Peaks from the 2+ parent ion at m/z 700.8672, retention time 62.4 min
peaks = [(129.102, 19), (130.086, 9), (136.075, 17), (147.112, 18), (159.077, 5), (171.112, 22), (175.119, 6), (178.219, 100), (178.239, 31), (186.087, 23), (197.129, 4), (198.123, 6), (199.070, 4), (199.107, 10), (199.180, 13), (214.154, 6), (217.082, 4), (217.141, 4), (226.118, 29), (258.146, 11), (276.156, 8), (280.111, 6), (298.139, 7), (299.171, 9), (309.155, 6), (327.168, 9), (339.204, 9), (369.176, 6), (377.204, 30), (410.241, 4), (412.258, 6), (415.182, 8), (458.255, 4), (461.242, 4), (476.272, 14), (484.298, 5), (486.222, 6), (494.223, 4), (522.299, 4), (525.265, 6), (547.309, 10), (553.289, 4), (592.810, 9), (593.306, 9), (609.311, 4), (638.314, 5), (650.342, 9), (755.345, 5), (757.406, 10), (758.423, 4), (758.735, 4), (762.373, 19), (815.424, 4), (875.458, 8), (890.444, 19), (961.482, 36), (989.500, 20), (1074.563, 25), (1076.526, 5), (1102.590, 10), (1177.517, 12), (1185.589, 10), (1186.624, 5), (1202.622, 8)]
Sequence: TPQLADT[Formyl]VAVTEK
How sure: fairly confident, 85%
Modifications: formylation on T7; Theoretical neutral mass: 1399.7195 Da; Precursor mass error: +0.3 ppm; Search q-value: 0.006; Measured neutral mass: 1399.720 Da; Order taken from the database: D6-T7
Annotation: y1 at 147.11, y2 at 276.16, y3 at 377.20, y4 at 476.27, y5 at 547.31, y8 at 890.44, y9 at 961.48, y10 at 1074.56, y11 at 1202.62, y12^2 at 650.34, b2 at 199.11, b3 at 327.17, b7 at 755.35, y1-18 at 129.10, y1-17 at 130.09, y2-18 at 258.15, y4-18 at 458.26, y7-18 at 757.41, y11-17 at 1185.59, y11-18^2 at 592.81, y11-17^2 at 593.31, b3-18 at 309.16, a2 at 171.11, a3 at 299.17, internal PQ-28 at 198.12, internal PQ at 226.12, internal PQL at 339.20, internal PQLA at 410.24, internal ADT[Formyl]V at 415.18, internal PQLAD at 525.27

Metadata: The specimen is from Arabidopsis thaliana. Sample conditions: strain: Col-0; method: IP-MS, 140 min gradient, Orbitrap. The proteins were cleaved with trypsin. Peptide fragmentation: HCD.